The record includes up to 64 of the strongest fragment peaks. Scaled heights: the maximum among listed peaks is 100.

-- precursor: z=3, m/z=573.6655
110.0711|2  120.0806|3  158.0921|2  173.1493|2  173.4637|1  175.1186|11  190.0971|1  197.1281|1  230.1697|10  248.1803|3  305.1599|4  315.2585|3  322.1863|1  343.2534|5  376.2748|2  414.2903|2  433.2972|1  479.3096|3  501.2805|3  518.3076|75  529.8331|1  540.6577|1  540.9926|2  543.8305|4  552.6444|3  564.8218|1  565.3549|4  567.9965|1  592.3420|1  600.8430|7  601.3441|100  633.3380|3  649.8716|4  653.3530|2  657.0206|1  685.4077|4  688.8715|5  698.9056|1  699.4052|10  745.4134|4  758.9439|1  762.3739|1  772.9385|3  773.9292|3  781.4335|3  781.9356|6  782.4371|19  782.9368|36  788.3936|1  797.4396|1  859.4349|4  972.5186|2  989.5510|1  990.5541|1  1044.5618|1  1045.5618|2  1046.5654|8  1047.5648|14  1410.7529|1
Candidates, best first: {"(tmt)-LAGK(tmt)EEDPVFR": "confident, 99%"}
Modified residues: a TMT 6/10/11-plex tag on the N-terminus and a TMT 6/10/11-plex tag on K4
Elemental formula: C72[13C]8H129N17[15N]2O22
Theoretical neutral mass: 1717.9769 Da
Precursor error: -1.3 ppm
Matched intensity: 64%
Backbone bonds with an ion: 8 of 10
Protein's organism: Chaetomium thermophilum
Fragment annotation:
110.0711|2 [?]  120.0806|3 [imm F]  158.0921|2 [y(1)-NH3]  173.1493|2 [?]  173.4637|1 [?]  175.1186|11 [y(1)]  190.0971|1 [?]  197.1281|1 [int(PV)]  230.1697|10 [cleaved tag]  248.1803|3 [?]  305.1599|4 [y(2)-NH3]  315.2585|3 [a(1)]  322.1863|1 [y(2)]  343.2534|5 [b(1)]  376.2748|2 [?]  414.2903|2 [b(2)]  433.2972|1 [?]  479.3096|3 [b(5)^2]  501.2805|3 [y(4)-NH3]  518.3076|75 [y(4)]  529.8331|1 [?]  540.6577|1 [?]  540.9926|2 [?]  543.8305|4 [b(6)^2]  552.6444|3 [?]  564.8218|1 [?]  565.3549|4 [?]  567.9965|1 [?]  592.3420|1 [b(7)-H2O^2]  600.8430|7 [?]  601.3441|100 [b(7)^2]  633.3380|3 [y(5)]  649.8716|4 [b(8)^2]  653.3530|2 [y(9)^2]  657.0206|1 [?]  685.4077|4 [?]  688.8715|5 [y(10)^2]  698.9056|1 [?]  699.4052|10 [b(9)^2]  745.4134|4 [?]  758.9439|1 [?]  762.3739|1 [y(6)]  772.9385|3 [b(10)^2]  773.9292|3 [?]  781.4335|3 [?]  781.9356|6 [?]  782.4371|19 [?]  782.9368|36 [?]  788.3936|1 [?]  797.4396|1 [?]  859.4349|4 [?]  972.5186|2 [?]  989.5510|1 [?]  990.5541|1 [?]  1044.5618|1 [?]  1045.5618|2 [?]  1046.5654|8 [?]  1047.5648|14 [?]  1410.7529|1 [?]

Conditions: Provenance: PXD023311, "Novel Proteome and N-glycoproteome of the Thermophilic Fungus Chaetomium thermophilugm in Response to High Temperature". The origin of the sample is Thermochaetoides thermophila. Recorded for this sample: strain: CGMCC 3.17990; material: mycelium; medium: CCM medium; time: 3 days growth; temperature: 30, 50 and 55 °C mixed in one TMT set; fraction: 17. Digestion was done with trypsin. Run on Q Exactive Plus, fragmented with HCD.